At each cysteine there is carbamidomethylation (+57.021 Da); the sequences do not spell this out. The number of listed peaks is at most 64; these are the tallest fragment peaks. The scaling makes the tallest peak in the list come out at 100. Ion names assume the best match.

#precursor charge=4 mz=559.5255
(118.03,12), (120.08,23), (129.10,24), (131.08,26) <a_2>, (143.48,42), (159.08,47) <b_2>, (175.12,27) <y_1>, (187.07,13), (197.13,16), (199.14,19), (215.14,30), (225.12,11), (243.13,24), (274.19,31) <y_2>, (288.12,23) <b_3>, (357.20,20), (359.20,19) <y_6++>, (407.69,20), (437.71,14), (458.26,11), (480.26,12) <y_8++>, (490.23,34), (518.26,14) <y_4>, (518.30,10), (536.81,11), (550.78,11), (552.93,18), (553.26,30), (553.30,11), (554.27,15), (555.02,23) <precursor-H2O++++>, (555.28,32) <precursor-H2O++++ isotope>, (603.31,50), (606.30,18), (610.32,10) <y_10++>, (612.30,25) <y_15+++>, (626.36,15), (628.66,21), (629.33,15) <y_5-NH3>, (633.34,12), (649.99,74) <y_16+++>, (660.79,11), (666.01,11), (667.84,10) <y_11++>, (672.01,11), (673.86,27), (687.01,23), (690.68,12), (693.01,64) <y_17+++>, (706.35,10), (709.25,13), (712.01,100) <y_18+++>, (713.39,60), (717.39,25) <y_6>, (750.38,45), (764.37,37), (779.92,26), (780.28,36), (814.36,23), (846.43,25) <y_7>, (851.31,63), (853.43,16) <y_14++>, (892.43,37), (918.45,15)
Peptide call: TGELEENKDIM[+15.9949]LEAKDEVR - 99%
Error: -0.3 ppm
Bond coverage: 13 of 18
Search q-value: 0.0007
From protein: Chromosome condensation protein dpy-27 (dpy-27, P48996)
Protein positions: 354-372
Order taken from the database: E6-K8, I10-M11, A14-K15, D16-E17

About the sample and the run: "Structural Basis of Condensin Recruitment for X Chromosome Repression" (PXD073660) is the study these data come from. This one is from Caenorhabditis elegans. Experimental condition: treatment: BS3 cross-linking; dose: 0.5 mM BS3; extract: in-gel trypsin digest of cross-linked bands. The proteins were cleaved with trypsin. The instrument used was Orbitrap Ascend.